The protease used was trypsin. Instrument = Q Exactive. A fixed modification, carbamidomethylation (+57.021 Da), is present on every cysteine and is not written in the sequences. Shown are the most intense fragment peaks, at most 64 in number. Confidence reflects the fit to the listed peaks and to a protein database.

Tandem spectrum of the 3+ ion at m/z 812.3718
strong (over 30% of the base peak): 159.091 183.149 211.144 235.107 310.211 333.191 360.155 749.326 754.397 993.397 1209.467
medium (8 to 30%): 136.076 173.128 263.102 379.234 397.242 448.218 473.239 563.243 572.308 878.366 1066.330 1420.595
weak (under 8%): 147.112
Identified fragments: 147.112 -> y(1), 333.191 -> y(2), 448.218 -> y(3), 563.243 -> y(4), 749.326 -> y(5), 878.366 -> y(6), 993.397 -> y(7), 1209.467 -> y(9), 263.102 -> b(2), 360.155 -> b(3), 473.239 -> b(4), 572.308 -> b(5), 235.107 -> a(2), 183.149 -> int(PI-28), 211.144 -> int(PI), 310.211 -> int(PIV), 397.242 -> int(PIVS), 159.091 -> immonium W
Candidates:
- DFPIVSIEDPLSEDEWDDWK [near certain, 99%]
Modified residues: none | Calculated mass: 2434.0853 Da | Precursor mass error: +3.4 ppm | Matched intensity: 83% | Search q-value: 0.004